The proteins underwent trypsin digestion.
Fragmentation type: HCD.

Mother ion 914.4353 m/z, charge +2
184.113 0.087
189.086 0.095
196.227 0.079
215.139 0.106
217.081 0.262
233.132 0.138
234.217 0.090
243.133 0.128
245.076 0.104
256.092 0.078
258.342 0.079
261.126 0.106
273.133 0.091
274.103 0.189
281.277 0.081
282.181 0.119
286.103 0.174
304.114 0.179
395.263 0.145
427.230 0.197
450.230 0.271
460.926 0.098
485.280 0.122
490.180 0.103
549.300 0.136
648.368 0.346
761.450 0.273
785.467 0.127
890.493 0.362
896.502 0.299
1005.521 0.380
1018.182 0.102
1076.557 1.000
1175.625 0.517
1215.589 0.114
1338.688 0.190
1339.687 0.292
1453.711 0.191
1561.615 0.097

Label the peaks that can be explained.
450.23 (y4+), 549.30 (y5+ +V), 648.37 (y6+ +V), 761.45 (y7+ +I), 890.49 (y8+ +E), 1005.52 (y9+ +D), 1076.56 (y10+ +A), 1175.63 (y11+ +V), 1338.69 (y12+ +Y), 1453.71 (y13+ +D), 217.08 (b2+ +TD), 304.11 (b3+ +S), 490.18 (b5+ +AD), 286.10 (b3-H2O+), 189.09 (a2+), 215.14 (internal EI-CO), 243.13 (internal EI), 245.08 (internal DE), 256.09 (internal DSA-H2O), 274.10 (internal DSA), 1339.69 (y12+ 13C)

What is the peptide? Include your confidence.
TDSADYVADEIVVSSTR - very high, 99%

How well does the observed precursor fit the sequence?
With a calculated m/z of 914.4340, the error comes to +1.4 ppm.

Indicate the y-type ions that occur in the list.
y4, y5, y6, y7, y8, y9, y10, y11, y12 and y13.

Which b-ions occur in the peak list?
b2, b3 and b5.